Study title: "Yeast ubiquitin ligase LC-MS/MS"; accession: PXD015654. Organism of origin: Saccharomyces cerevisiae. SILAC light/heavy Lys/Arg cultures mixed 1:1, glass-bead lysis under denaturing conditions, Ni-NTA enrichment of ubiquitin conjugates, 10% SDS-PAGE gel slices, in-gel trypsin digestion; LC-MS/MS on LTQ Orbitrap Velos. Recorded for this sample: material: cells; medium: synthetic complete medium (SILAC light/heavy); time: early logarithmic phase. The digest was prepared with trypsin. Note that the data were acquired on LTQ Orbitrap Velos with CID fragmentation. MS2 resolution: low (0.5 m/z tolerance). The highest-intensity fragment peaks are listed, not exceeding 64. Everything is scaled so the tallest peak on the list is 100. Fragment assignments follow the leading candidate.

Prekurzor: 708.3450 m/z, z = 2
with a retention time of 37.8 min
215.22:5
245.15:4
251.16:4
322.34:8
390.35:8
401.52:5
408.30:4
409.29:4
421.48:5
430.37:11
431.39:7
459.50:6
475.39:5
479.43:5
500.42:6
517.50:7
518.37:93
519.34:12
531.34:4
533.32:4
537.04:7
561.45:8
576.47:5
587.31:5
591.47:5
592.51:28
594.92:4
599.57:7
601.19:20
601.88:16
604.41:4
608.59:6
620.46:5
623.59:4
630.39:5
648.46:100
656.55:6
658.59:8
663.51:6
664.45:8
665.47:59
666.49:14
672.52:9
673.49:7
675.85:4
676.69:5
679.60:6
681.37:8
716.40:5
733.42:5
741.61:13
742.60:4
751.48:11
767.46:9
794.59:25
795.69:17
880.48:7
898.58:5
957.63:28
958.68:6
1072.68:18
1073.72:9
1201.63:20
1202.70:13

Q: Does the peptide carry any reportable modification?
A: Yes, it carries a heavy SILAC label on R11.

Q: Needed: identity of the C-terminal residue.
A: R, arginine.

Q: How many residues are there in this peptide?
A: The peptide is 11 residues long.

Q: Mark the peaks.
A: 215.22 -> b(2) | 322.34 -> y(2) | 421.48 -> y(3) | 479.43 -> y(7)++ | 500.42 -> y(4)-H2O | 518.37 -> y(4) | 519.34 -> y(4) iso1 | 537.04 -> y(8)++ | 592.51 -> y(9)-H2O++ | 604.41 -> b(5)-H2O | 648.46 -> y(5)-NH3 | 665.47 -> y(5) | 666.49 -> y(5) iso1 | 733.42 -> b(6)-H2O | 751.48 -> b(6) | 794.59 -> y(6) | 880.48 -> b(7)-H2O | 898.58 -> b(7) | 957.63 -> y(7) | 958.68 -> y(7) iso1 | 1072.68 -> y(8) | 1073.72 -> y(8) iso1 | 1201.63 -> y(9) | 1202.70 -> y(9) iso1

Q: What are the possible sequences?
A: TIEDYEFPVHR[+10.0083]
Confidence: confident

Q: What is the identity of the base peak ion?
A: The peak at m/z 648.46 is y(5)-NH3: the last 5 residues (FPVHR), charge 1+ after loss of ammonia.